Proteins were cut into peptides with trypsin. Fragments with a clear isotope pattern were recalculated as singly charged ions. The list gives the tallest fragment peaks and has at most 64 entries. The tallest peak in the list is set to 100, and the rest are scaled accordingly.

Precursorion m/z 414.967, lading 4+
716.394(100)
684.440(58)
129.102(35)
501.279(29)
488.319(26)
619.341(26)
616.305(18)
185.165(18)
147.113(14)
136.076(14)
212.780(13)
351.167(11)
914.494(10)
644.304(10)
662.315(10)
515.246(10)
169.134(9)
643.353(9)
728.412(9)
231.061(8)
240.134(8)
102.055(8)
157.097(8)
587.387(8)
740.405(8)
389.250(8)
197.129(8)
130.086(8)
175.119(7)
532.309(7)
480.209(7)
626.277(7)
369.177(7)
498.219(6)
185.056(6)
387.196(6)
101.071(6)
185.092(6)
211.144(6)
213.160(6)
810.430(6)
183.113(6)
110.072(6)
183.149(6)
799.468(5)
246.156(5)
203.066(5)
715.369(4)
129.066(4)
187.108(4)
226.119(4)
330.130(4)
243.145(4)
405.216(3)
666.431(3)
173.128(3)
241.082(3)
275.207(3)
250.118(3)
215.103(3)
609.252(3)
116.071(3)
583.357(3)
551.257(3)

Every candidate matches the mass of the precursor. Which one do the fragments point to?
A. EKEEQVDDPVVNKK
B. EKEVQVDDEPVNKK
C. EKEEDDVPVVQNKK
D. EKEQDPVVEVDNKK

A. Matched b and y ions stand at 8 for A, 4 for B, 3 for C and 4 for D.

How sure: secure, 99%
Fragment matches: 684.440 = y_6, 129.102 = y_1-H2O, 488.319 = y_4, 147.113 = y_1, 914.494 = y_8, 515.246 = int(KEEQ), 240.134 = b_2-H2O, 102.055 = a_1, 587.387 = y_5, 389.250 = y_3, 130.086 = y_1-NH3, 626.277 = b_5-H2O, 369.177 = b_3-H2O, 498.219 = b_4-H2O, 101.071 = imm. Q, 185.092 = b_3-H2O++, 799.468 = y_7, 330.130 = int(VDD), 275.207 = y_2